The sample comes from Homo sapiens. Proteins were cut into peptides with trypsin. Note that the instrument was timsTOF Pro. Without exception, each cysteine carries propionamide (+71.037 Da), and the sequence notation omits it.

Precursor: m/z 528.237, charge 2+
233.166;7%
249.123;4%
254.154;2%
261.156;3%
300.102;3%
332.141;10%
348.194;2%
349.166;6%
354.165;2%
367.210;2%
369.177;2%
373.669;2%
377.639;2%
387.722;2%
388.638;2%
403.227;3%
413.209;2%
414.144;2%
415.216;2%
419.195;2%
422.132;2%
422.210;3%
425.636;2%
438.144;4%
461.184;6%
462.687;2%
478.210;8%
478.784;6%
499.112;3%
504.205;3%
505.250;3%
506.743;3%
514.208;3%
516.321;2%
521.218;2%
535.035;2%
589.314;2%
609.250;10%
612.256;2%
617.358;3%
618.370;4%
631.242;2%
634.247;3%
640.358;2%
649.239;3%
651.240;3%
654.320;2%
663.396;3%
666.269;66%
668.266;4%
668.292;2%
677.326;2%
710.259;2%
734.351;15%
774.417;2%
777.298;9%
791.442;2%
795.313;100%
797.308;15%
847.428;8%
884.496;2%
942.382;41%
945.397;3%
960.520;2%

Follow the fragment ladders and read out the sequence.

Taking the precursor at m/z 528.237 with its charge of 2+, we get a neutral mass of 1054.459 Da.

y ions read from the C-terminal end; the starting point is water plus a proton (19.018):
y2 349.166: +330.148 = possibly C(+71.04) + R (order not shown)
y3 478.210: +129.044 = E
y4 609.250: +131.040 = M
y5 666.269: +57.019 = G
y6 795.313: +129.044 = E
y7 942.382: +147.069 = F
Last y -> MH+ (whole peptide): 113.08 = L/I

What the steps support is LFEGME(330.148 Da); they leave the rest open. I and L are not distinguished.

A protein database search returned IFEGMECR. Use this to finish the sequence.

C[+71.0371]R weighs 330.147, for the gap of 330.148.
Calculated mass 1054.458 Da; observed 1054.459 Da.

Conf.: 0.99
Fragment assignments: 233.166 a(2), 261.156 b(2), 332.141 y(2)-NH3, 349.166 y(2), 461.184 y(3)-NH3, 462.687 y(7)-H2O++, 478.210 y(3), 609.250 y(4), 649.239 y(5)-NH3, 666.269 y(5), 777.298 y(6)-H2O, 795.313 y(6), 942.382 y(7)